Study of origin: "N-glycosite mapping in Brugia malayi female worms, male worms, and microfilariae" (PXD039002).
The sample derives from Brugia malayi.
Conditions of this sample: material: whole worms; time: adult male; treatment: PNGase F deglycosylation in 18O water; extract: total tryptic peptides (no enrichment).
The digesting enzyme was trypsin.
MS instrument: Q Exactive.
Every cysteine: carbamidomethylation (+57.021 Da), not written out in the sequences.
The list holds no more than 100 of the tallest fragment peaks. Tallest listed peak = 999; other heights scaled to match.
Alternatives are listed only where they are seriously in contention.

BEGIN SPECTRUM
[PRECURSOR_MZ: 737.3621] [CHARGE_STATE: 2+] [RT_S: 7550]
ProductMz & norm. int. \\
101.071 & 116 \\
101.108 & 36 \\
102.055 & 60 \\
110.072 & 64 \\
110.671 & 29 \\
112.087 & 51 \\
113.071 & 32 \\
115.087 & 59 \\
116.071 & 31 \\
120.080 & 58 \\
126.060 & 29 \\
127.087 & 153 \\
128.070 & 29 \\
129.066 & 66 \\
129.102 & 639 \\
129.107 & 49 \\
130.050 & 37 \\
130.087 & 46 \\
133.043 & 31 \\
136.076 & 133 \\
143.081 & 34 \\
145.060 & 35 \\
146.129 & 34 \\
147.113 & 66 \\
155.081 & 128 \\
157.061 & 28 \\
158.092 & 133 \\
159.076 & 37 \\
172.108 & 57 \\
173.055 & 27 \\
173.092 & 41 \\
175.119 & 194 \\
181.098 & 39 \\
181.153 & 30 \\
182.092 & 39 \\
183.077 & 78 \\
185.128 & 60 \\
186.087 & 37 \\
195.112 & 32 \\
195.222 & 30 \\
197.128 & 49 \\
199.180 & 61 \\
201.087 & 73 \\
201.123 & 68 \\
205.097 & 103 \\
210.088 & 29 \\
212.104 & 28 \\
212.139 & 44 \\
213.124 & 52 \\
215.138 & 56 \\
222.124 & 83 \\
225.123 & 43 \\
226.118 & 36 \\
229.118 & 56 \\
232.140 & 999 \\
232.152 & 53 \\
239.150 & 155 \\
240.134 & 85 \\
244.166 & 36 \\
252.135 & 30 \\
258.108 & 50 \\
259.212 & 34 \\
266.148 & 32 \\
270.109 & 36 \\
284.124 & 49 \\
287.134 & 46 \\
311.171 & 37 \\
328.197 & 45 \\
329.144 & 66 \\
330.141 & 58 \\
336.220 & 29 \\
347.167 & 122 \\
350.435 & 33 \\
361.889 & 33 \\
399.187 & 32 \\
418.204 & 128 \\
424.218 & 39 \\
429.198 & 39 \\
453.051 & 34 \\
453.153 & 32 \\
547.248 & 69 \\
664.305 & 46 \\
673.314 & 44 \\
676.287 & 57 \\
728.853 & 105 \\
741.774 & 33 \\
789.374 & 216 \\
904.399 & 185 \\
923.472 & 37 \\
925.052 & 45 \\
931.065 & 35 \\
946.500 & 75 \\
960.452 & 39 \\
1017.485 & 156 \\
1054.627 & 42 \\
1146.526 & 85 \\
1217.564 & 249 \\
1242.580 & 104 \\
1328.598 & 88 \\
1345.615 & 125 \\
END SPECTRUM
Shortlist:
* KQAEIDLEEAN[Deamidated]GR: near certain
Formula: C60H100N18O25; Monoisotopic mass: 1472.7107 Da; Bonds covered: 12 of 12; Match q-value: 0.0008; Residues the ladder does not order: none
Marked peaks: Q immonium (101.071) | a1 (101.108) | E immonium (102.055) | R-NH3 immonium (112.087) | N[Deamidated]G-CO internal (145.060) | y1-NH3 (158.092) | N[Deamidated]G internal (173.055) | AE-CO internal (173.092) | y1 (175.119) | AE-H2O internal (183.077) | AE internal (201.087) | ID-CO internal (201.123) | ID internal (229.118) | y2 (232.140) | b2-H2O (239.150) | b2-NH3 (240.134) | b3-NH3 (311.171) | b3 (328.197) | QAE internal (329.144) | y3-NH3 (330.141) | y3 (347.167) | y4 (418.204) | AEID internal (429.198) | y5 (547.248) | y12-H2O(2+) (664.305) | y12(2+) (673.314) | y6 (676.287) | prec-NH3(2+) (728.853) | y7 (789.374) | y8 (904.399) | y9 (1017.485) | y10 (1146.526) | y11 (1217.564) | b11 (1242.580) | y12-NH3 (1328.598) | y12 (1345.615)